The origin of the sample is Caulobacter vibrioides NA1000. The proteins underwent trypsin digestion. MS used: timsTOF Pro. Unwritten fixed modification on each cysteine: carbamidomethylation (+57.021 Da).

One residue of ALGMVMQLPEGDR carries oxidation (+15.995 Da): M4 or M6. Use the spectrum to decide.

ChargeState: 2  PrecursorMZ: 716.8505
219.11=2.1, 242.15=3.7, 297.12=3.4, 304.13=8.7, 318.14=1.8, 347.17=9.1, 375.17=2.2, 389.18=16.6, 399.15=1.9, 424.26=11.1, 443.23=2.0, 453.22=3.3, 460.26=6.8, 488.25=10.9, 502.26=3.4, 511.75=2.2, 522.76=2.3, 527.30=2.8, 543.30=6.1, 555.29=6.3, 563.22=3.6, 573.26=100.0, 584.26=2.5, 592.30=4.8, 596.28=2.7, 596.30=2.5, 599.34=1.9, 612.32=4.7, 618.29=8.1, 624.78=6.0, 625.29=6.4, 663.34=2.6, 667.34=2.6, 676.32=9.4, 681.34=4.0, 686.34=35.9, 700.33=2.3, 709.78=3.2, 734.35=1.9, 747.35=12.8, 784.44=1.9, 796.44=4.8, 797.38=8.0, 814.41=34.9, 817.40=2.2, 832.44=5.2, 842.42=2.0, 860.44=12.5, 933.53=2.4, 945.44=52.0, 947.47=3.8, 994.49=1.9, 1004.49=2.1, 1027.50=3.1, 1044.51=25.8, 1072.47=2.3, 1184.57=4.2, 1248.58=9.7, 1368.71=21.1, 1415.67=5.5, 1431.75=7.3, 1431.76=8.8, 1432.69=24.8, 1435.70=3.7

The ions b(4) at 389.18, y(8) at 945.44 and y(9) at 1044.51 fit M4 and not M6. M4 carries the modification: ALGM(+15.99)VMQLPEGDR.

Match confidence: 99%
Fragment assignments: 242.15 -> b(3), 304.13 -> int. GM(+15.99)V, 347.17 -> y(3), 389.18 -> b(4), 399.15 -> int. PEGD, 424.26 -> b(5)-64, 460.26 -> a(5), 488.25 -> b(5), 522.76 -> y(9)^2, 555.29 -> b(6)-64, 573.26 -> y(5), 596.28 -> y(10)^2, 624.78 -> y(11)^2, 681.34 -> y(12)^2, 686.34 -> y(6), 747.35 -> b(7), 796.44 -> b(8)-64, 797.38 -> y(7)-17, 814.41 -> y(7), 832.44 -> a(8), 842.42 -> b(8)-18, 860.44 -> b(8), 945.44 -> y(8), 1027.50 -> y(9)-17, 1044.51 -> y(9), 1184.57 -> y(11)-64, 1248.58 -> y(11), 1432.69 -> precursor